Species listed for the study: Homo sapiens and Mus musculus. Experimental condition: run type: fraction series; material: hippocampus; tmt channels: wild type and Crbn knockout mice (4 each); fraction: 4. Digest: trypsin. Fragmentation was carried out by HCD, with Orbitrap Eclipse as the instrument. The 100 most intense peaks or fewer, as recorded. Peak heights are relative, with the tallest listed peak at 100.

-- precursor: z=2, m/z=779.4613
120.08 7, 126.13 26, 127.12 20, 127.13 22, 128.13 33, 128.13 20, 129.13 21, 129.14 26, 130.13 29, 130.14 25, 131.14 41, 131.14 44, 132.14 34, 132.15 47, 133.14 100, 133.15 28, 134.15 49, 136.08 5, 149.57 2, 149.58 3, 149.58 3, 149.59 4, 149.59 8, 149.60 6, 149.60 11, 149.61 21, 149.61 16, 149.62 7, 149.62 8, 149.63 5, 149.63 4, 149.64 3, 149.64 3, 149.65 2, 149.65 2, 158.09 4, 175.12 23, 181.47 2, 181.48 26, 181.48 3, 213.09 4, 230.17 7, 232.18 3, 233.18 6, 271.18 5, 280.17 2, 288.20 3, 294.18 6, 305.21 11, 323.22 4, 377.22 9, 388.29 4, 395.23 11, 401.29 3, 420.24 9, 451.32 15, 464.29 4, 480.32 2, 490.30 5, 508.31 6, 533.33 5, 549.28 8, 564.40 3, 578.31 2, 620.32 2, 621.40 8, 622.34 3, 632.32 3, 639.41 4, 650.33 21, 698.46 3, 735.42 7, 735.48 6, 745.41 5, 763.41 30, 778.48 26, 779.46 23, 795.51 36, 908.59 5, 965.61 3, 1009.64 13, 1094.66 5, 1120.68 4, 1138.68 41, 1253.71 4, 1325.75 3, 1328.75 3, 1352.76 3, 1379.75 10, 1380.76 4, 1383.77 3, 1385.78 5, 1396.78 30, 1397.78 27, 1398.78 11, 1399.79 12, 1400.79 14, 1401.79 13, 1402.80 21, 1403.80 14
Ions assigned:
y(1): 175.12
y(2): 288.20
y(3): 401.29
y(6): 698.46
y(7): 795.51
y(8): 908.59
y(9): 1009.64
y(10): 1138.68
b(1): 420.24
b(2): 549.28
b(3): 650.33
b(4): 763.41
y(1)-17: 158.09
y(2)-17: 271.18
y(10)-18: 1120.68
b(3)-18: 632.32
b(4)-18: 745.41
a(3): 622.34
a(4): 735.42
precursor(2+): 779.46
int PPV: 294.18
int PPVT: 395.23
int PPVTI: 508.31
int PPVTIL: 621.40
tag ion: 305.21
reporter: 126.13
reporter: 127.12
reporter: 127.13
reporter: 128.13
reporter: 128.13
reporter: 129.13
reporter: 129.14
reporter: 130.13
reporter: 130.14
reporter: 131.14
reporter: 131.14
reporter: 132.14
reporter: 132.15
reporter: 133.14
reporter: 133.15
reporter: 134.15
Best hit: [TMTpro]-DETIPPVTILR [99%]
Modifications: a TMTpro tag on the N-terminus
Elemental formula: C64[13C]7H121N15[15N]2O21
Share of listed intensity explained: 66%
Bonds covered: 8 of 10
From protein: Acyl-coenzyme A thioesterase 1 (Acot1, O55137)
Position in protein: 269-279
Residues the ladder does not order: P6-T8